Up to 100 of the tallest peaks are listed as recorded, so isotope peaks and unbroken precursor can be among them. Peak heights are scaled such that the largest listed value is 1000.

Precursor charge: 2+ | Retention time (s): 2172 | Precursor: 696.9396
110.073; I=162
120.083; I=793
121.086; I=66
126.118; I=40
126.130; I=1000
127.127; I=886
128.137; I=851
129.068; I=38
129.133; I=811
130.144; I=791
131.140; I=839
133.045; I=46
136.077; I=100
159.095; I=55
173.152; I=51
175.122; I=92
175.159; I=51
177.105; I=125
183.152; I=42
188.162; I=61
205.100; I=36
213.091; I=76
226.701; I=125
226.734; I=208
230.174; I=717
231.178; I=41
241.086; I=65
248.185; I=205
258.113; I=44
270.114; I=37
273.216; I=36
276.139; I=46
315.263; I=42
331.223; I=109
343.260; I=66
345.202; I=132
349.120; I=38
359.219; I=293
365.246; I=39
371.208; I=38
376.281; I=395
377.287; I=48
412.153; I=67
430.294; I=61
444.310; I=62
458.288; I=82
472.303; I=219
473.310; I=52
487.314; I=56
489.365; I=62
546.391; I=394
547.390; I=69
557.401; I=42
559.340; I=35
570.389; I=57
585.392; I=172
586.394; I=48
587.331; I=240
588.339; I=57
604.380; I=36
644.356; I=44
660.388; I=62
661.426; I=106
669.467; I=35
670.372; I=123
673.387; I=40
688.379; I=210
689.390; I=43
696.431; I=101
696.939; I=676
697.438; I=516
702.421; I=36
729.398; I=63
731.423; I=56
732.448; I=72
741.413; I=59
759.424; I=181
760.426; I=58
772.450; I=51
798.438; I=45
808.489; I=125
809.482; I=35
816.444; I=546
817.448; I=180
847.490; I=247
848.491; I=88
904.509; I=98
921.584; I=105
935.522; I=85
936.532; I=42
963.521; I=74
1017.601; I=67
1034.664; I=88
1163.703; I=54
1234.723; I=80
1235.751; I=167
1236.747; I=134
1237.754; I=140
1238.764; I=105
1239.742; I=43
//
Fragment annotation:
| m/z | ion |
|---|---|
| 120.083 | imm(F) |
| 121.086 | imm(F) 13C |
| 126.118 | tag reporter |
| 126.130 | tag reporter |
| 127.127 | tag reporter |
| 128.137 | tag reporter |
| 129.133 | tag reporter |
| 130.144 | tag reporter |
| 131.140 | tag reporter |
| 230.174 | cleaved tag |
| 231.178 | cleaved tag 13C |
| 331.223 | a(1) |
| 359.219 | b(1) |
| 376.281 | y(1) |
| 377.287 | y(1) 13C |
| 444.310 | a(2) |
| 472.303 | b(2) |
| 473.310 | b(2) 13C |
| 489.365 | y(2) |
| 546.391 | y(3) |
| 547.390 | y(3) 13C |
| 557.401 | a(3) |
| 585.392 | b(3) |
| 586.394 | b(3) 13C |
| 661.426 | y(4) |
| 696.939 | precursor++ |
| 697.438 | precursor++ 13C |
| 732.448 | b(4) |
| 808.489 | y(5) |
| 809.482 | y(5) 13C |
| 847.490 | b(5) |
| 848.491 | b(5) 13C |
| 904.509 | b(6) |
| 921.584 | y(6) |
| 1017.601 | b(7) |
| 1034.664 | y(7) |
Top hit: (tmt)-ELLFDGIK(tmt), probability 0.99
Modifications: a TMT 6/10/11-plex tag on the N-terminus and a TMT 6/10/11-plex tag on K8
Formula: C60[13C]8H111N11[15N]2O17
Theoretical neutral mass: 1391.8430 Da
Precursor mass error: +15.5 ppm
Share of listed intensity explained: 66%
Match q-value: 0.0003
Precursor neutral mass: 1391.865 Da
Stretches of unproven order: none

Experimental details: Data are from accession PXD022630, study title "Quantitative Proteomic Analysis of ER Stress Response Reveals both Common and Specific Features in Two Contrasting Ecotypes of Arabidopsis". The sample was prepared from Arabidopsis thaliana. Sample details: material: whole seedlings. Digestion enzyme: trypsin. The measurements used Q Exactive as the mass spectrometer and HCD for fragmentation.